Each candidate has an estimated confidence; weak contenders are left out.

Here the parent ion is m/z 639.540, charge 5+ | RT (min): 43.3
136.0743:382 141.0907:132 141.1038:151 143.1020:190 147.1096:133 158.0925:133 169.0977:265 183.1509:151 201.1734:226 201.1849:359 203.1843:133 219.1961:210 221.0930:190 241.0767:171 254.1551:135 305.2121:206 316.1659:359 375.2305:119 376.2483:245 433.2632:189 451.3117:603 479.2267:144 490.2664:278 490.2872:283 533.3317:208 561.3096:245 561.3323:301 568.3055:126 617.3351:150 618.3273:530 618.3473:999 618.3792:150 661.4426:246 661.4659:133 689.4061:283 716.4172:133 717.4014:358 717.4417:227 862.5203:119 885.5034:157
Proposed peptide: [iTRAQ8plex]-AGGAGVPAFYTSTGYGTLVQEGGSPIK[iTRAQ8plex]
Probability: 0.90
Explained intensity: 48%; Taxon: Rattus norvegicus; Order not shown by the fragments: P7-A8, F9-E21, G22-S24, P25-I26
What each peak is:
136.0743 382 Y immonium
141.0907 132 n/a
141.1038 151 n/a
143.1020 190 n/a
147.1096 133 n/a
158.0925 133 n/a
169.0977 265 n/a
183.1509 151 n/a
201.1734 226 n/a
201.1849 359 n/a
203.1843 133 n/a
219.1961 210 n/a
221.0930 190 n/a
241.0767 171 n/a
254.1551 135 n/a
305.2121 206 intact tag
316.1659 359 int. PAF
375.2305 119 n/a
376.2483 245 b1
433.2632 189 b2
451.3117 603 y1
479.2267 144 int. PAFY
490.2664 278 n/a
490.2872 283 b3
533.3317 208 a4
561.3096 245 n/a
561.3323 301 b4
568.3055 126 n/a
617.3351 150 n/a
618.3273 530 n/a
618.3473 999 b5
618.3792 150 n/a
661.4426 246 n/a
661.4659 133 y3
689.4061 283 n/a
716.4172 133 n/a
717.4014 358 b6
717.4417 227 n/a
862.5203 119 y6
885.5034 157 b8

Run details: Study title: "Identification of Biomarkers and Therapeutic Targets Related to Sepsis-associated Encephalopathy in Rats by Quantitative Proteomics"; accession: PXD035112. In terms of species, the sample is from Rattus norvegicus. Whole brains (3 pooled per tube) lysed in SDS buffer, reduced, alkylated, trypsin digested, iTRAQ 8-plex labelled, high-pH reversed-phase fractionated into 12 fractions, nano-LC C18 with data-dependent acquisition on a TripleTOF 5600. Conditions of this sample: strain: Sprague-Dawley; material: whole brain tissue; time: 24 h after surgery; mixed groups: cecal ligation and puncture sepsis and sham surgery. The sample was digested using trypsin. These spectra were measured on TripleTOF 5600.